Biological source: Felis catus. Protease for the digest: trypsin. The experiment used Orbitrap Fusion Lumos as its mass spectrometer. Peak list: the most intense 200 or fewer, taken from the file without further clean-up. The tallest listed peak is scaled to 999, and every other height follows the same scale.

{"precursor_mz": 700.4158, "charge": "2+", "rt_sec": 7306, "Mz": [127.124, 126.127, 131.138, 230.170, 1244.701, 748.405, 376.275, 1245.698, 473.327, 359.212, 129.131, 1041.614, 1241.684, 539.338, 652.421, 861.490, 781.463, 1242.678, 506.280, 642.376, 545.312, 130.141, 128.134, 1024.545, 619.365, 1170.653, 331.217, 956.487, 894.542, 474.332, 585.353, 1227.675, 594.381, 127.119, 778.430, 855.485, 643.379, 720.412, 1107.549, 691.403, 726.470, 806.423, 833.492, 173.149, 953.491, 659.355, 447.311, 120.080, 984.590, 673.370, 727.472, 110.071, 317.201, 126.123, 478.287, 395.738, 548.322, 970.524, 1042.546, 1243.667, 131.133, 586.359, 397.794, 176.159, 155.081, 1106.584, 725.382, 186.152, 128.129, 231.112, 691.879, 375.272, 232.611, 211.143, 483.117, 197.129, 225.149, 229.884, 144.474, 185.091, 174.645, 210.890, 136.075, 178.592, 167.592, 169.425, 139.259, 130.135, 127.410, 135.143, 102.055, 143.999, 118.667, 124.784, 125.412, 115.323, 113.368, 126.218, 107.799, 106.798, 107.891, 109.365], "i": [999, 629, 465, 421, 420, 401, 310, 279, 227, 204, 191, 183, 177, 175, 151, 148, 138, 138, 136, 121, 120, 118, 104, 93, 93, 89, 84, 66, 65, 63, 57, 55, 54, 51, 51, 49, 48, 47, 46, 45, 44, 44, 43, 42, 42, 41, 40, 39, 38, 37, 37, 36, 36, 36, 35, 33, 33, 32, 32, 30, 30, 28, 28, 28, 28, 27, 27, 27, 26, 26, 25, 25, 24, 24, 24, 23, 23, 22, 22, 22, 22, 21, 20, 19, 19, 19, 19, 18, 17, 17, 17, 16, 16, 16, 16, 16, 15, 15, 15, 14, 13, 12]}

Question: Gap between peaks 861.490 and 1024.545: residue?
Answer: Delta = 163.055; match: tyrosine (Y) (residue mass 163.063).

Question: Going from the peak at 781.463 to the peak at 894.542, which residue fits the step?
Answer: Gap of 113.079 observed, consistent with residue mass 113.084 for leucine or isoleucine (L/I).

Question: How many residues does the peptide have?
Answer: 7 amino acid residues.

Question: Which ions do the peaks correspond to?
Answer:
imm(E)	102.055
imm(F)	120.080
reporter	126.123
reporter	126.127
reporter	127.119
reporter	127.124
reporter	128.129
reporter	128.134
reporter	129.131
reporter	130.135
reporter	130.141
reporter	131.133
reporter	131.138
imm(Y)	136.075
intact tag	230.170
a1	331.217
b1	359.212
y1	376.275
a2	478.287
b2	506.280
y2	539.338
b3	619.365
y3	652.421
precursor-H2O++	691.403
a4	720.412
b4	748.405
y4	781.463
a5	833.492
b5	861.490
y5	894.542
b6	1024.545
y6	1041.614

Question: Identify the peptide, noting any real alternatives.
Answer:
#1 [+229.1629]-EFLEIYK[+229.1629], 0.99
Looks chimeric with: [+229.1629]-SLDNFFAK[+229.1629]/2 at m/z 700.40, with y2 447.311, b3 545.312, y3 594.381, b4 659.355, b5 806.423, y5 855.485, b6 953.491